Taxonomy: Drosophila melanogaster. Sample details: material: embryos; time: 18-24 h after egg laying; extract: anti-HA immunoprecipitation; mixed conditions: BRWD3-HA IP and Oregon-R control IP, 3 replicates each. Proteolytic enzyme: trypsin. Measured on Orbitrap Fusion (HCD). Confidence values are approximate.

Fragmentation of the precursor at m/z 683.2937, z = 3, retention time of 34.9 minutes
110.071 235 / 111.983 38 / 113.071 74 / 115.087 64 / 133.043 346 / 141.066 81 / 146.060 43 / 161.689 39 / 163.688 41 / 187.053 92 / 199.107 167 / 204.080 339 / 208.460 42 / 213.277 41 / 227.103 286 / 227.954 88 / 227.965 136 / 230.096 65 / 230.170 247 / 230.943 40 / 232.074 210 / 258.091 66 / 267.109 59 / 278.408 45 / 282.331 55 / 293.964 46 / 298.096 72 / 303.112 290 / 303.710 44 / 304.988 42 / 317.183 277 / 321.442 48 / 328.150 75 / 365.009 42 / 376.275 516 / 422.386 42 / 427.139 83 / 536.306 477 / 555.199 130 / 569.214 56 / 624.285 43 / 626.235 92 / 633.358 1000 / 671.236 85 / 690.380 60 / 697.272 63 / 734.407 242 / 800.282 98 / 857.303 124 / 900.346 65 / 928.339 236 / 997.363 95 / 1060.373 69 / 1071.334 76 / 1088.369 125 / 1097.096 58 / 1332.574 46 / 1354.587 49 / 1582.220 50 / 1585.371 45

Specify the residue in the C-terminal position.
Residue: lysine (K).

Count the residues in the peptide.
A total of 16 residues.

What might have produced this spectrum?
C[+57.0215]AAAC[+57.0215]HEGAC[+57.0215]PETPC[+57.0215]K[+229.1629] - high, 99%

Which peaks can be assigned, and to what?
110.071,imm(H)
133.043,a1
199.107,internal TP
204.080,a2
227.103,internal PE
230.096,internal C[+57.0215]P-CO
230.170,intact tag
232.074,b2
258.091,internal C[+57.0215]P
267.109,internal HE
298.096,internal C[+57.0215]H
303.112,b3
317.183,y3 2+
328.150,internal PET
376.275,y1
427.139,internal C[+57.0215]HE
536.306,y2
633.358,y3
671.236,b6
734.407,y4
800.282,b7
857.303,b8
900.346,a9
928.339,b9
1060.373,a10
1088.369,b10

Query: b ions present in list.
b2, b3, b6, b7, b8, b9 and b10.